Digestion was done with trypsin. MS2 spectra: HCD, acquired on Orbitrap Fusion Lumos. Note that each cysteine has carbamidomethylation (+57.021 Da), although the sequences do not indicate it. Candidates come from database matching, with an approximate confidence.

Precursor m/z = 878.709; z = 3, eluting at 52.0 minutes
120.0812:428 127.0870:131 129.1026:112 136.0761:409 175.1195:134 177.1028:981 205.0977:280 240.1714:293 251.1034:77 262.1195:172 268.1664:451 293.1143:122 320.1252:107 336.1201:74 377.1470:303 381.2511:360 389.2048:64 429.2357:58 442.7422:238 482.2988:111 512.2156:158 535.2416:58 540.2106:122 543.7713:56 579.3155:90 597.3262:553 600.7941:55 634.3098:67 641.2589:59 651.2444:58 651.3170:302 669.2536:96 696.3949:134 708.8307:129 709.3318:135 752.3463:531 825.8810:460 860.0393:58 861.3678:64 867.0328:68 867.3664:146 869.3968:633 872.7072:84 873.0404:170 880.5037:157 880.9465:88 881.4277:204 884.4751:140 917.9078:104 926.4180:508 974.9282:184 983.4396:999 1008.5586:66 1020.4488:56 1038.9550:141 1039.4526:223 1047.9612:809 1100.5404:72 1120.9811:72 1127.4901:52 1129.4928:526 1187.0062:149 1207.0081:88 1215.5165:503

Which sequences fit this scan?
* GFGDYENNSFSDTNSDIRNYYR - 99%

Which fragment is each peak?
imm(F) at 120.0812 | imm(Y) at 136.0761 | y(1) at 175.1195 | a(2) at 177.1028 | b(2) at 205.0977 | b(3) at 262.1195 | YE internal at 293.1143 | FGD internal at 320.1252 | GDY internal at 336.1201 | b(4) at 377.1470 | y(6)++ at 442.7422 | a(5) at 512.2156 | b(5) at 540.2106 | y(8)++ at 543.7713 | y(9)++ at 600.7941 | a(6) at 641.2589 | b(6)-H2O at 651.2444 | y(10)++ at 651.3170 | b(6) at 669.2536 | y(11)++ at 708.8307 | y(11)++ M+1 at 709.3318 | y(12)++ at 752.3463 | y(13)++ at 825.8810 | y(14)++ at 869.3968 | precursor-H2O+++ at 872.7072 | precursor-NH3+++ at 873.0404 | y(6) at 884.4751 | y(15)-NH3++ at 917.9078 | y(15)++ at 926.4180 | y(16)-NH3++ at 974.9282 | y(16)++ at 983.4396 | y(17)-H2O++ at 1038.9550 | y(17)-NH3++ at 1039.4526 | y(17)++ at 1047.9612 | y(18)-NH3++ at 1120.9811 | y(18)++ at 1129.4928 | y(19)++ at 1187.0062 | y(20)-NH3++ at 1207.0081 | y(20)++ at 1215.5165